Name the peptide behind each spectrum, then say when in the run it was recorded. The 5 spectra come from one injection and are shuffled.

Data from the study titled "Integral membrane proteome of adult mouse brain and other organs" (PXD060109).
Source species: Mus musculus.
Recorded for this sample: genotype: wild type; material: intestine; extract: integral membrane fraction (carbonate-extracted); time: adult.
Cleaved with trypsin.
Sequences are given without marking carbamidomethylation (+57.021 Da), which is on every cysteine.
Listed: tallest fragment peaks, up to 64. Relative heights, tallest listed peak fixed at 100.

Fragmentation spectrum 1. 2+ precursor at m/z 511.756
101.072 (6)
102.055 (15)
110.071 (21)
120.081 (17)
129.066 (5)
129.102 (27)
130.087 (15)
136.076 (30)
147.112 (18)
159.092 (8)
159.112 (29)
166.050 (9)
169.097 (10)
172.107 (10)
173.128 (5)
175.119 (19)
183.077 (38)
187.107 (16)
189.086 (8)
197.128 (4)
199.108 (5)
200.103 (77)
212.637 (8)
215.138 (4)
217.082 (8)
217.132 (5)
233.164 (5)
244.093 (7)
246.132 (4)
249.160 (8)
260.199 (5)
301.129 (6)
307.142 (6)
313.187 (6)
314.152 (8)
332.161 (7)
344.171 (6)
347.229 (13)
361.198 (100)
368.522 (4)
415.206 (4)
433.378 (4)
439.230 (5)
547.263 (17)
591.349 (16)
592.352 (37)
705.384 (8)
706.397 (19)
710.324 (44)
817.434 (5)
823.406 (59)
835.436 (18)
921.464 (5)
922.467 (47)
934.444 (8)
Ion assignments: 361.198: y2; 200.103: b2; 823.406: y6; 710.324: y5; 183.077: b2-NH3; 136.076: Imm-Y; 175.119: y1; 547.263: y4; 172.107: a2; 159.092: Imm-W; 934.444: y7-NH3; 101.072: Imm-Q; 344.171: y2-NH3; 313.187: b3
Matches: {"AQLYADWR": "secure, 99%"}
Recorded at 76.3 min

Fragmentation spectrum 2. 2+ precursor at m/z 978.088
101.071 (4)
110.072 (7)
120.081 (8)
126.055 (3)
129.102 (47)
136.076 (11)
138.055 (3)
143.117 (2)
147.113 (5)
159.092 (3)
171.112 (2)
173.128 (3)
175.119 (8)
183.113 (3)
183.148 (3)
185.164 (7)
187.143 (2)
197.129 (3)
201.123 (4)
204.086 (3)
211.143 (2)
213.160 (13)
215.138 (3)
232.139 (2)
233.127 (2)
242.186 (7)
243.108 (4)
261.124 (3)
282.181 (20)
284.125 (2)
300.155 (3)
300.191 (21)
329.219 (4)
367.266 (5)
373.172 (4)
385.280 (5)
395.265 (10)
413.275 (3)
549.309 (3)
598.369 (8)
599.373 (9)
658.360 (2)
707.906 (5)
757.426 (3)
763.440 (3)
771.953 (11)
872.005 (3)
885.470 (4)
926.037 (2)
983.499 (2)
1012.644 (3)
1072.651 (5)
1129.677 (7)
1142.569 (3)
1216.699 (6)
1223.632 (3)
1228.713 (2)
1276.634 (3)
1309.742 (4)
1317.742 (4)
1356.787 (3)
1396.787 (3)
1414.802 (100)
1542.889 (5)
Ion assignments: 1414.802: y14; 300.191: b3; 282.181: b3-H2O; 213.160: b2; 771.953: y15^2+; 395.265: b4-H2O; 175.119: y1; 120.081: Imm-F; 242.186: LK internal; 1129.677: y11; 185.164: a2; 1216.699: y12; 385.280: a4; 1542.889: y15; 1072.651: y10; 707.906: y14^2+; 1317.742: y13; 329.219: SLK internal; 201.123: SL internal; 1396.787: y14-H2O; 183.113: SL-H2O internal; 872.005: y17^2+; 197.129: PV internal; 763.440: y7; 215.138: LT internal; 549.309: y5; 173.128: SL-CO internal; 413.275: b4; 232.139: y2; 171.112: IG internal; 143.117: IG-CO internal; 187.143: LT-CO internal
Matches: {"LVSLKPTSGPVLTIGLFGR": "secure, 99%"}
Recorded at 126.0 min

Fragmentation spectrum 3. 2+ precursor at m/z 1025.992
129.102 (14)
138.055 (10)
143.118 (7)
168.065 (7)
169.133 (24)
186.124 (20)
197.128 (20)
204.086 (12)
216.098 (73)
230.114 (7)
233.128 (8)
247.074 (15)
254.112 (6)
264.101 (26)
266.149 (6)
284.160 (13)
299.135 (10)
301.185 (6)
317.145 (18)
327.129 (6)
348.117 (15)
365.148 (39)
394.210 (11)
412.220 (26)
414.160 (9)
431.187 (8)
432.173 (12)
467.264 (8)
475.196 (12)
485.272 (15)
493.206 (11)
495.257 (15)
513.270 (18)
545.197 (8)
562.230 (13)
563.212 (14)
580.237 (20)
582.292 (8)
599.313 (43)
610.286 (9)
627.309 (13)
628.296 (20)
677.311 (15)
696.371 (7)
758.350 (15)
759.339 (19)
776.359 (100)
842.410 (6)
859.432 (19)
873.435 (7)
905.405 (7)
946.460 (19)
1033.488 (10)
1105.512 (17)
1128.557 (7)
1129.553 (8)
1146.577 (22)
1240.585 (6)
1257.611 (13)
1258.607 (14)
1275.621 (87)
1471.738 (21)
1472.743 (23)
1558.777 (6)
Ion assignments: 776.359: y7; 1275.621: b12; 216.098: SQ internal; 599.313: b6; 365.148: y3; 264.101: y2; 412.220: PVSQ internal; 169.133: PV-CO internal; 1472.743: b14 isotope; 1146.577: b11; 1471.738: b14; 186.124: GK internal; 580.237: y5; 197.128: PV internal; 859.432: b8; 759.339: y7-NH3; 946.460: b9; 317.145: SQT internal; 1105.512: y10; 677.311: PYSSLE internal; 758.350: y7-H2O; 247.074: y2-NH3; 485.272: b5; 563.212: y5-NH3; 1258.607: b12-H2O isotope; 562.230: y5-H2O; 1257.611: b12-H2O; 627.309: PVSQTN internal; 284.160: PVS internal; 475.196: y4-H2O; 493.206: y4; 1033.488: b10; 299.135: SQT-H2O internal; 431.187: SQTN internal; 582.292: b6-NH3; 467.264: b5-H2O; 1129.553: b11-NH3; 143.118: a2; 230.114: QT internal; 696.371: b7; 1128.557: b11-H2O; 905.405: y8; 266.149: PVS-H2O internal; 842.410: b8-NH3; 1558.777: b15
Matches: {"GIGKENPYSSLEPVSQTNM": "secure, 99%"}
Recorded at 90.0 min

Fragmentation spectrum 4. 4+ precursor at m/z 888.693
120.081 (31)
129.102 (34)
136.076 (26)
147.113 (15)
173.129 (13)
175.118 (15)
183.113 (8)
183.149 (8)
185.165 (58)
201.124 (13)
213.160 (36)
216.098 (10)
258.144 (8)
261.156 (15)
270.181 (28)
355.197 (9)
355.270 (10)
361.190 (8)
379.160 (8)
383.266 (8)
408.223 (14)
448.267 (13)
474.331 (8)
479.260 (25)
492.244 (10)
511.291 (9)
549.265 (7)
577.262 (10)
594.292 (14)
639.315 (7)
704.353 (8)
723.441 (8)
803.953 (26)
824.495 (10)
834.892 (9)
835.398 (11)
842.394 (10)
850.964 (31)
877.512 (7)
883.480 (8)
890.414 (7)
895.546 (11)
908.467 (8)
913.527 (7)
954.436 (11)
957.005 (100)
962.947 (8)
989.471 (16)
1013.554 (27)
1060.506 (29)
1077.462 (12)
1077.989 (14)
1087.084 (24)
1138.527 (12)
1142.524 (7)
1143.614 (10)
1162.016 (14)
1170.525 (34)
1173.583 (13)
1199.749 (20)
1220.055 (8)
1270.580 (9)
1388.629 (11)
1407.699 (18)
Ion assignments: 185.165: a2; 213.160: b2; 1170.525: y20^2+; 129.102: y1-H2O; 120.081: Imm-F; 1060.506: y9; 270.181: b3; 479.260: y4; 1407.699: y12; 989.471: y8; 261.156: y2; 147.113: y1; 408.223: y3; 1162.016: y20-NH3^2+; 594.292: y5; 173.129: LS-CO internal; 201.124: LS internal; 1173.583: y10; 1138.527: y20-CH4SO^2+; 954.436: y16-NH3^2+; 835.398: y14^2+ isotope; 842.394: y7; 824.495: b9-H2O; 355.270: a4; 577.262: y5-NH3; 1270.580: y22^2+; 834.892: y14^2+; 183.113: LS-H2O internal; 1220.055: y21^2+; 383.266: b4; 704.353: y12^2+; 258.144: GLS internal; 962.947: y16^2+; 723.441: b8-H2O; 890.414: y15-NH3^2+; 913.527: b10
Matches: {"VLGLSATVTAVTVGENDQQM[Oxidation]NPHLAFTFDAFNK": "secure, 99%"}
Recorded at 134.2 min

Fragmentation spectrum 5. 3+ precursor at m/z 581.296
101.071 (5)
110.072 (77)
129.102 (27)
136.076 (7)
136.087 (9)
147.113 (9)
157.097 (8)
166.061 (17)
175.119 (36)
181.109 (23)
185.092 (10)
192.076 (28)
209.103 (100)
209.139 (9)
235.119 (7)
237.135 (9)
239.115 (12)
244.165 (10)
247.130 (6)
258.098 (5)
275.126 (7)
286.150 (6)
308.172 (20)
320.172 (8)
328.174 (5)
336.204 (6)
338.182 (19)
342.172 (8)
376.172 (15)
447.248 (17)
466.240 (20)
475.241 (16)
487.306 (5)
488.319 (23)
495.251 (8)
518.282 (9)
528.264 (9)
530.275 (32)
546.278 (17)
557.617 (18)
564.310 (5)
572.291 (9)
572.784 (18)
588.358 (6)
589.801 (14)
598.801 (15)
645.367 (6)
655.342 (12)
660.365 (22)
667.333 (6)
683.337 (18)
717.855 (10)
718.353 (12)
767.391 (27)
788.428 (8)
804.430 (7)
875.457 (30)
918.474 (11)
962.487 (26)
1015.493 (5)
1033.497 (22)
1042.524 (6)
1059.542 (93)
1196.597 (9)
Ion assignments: 209.103: b2; 1059.542: y10; 110.072: Imm-H; 175.119: y1; 530.275: y10^2+; 875.457: y8; 767.391: y14^2+; 962.487: y9; 488.319: y4; 181.109: a2; 660.365: y6; 308.172: b3; 338.182: HVT internal; 683.337: b6; 557.617: y15^3+; 546.278: b5; 475.241: HVTH internal; 376.172: THH internal; 598.801: y11^2+; 589.801: y11-H2O^2+; 655.342: a6; 239.115: TH internal; 718.353: y13^2+ isotope; 717.855: y13^2+; 185.092: PS internal; 237.135: HV internal; 209.139: HV-CO internal; 1196.597: y11; 528.264: b5-H2O; 518.282: a5; 788.428: y7; 157.097: PS-CO internal; 342.172: b6^2+; 320.172: HVT-H2O internal; 275.126: HH internal; 235.119: HP internal; 1042.524: y10-NH3; 247.130: HH-CO internal; 667.333: y12^2+; 101.071: Imm-Q
Matches: {"AHVTHHPSSQGDVTLR": "secure, 99%"}
Recorded at 28.5 min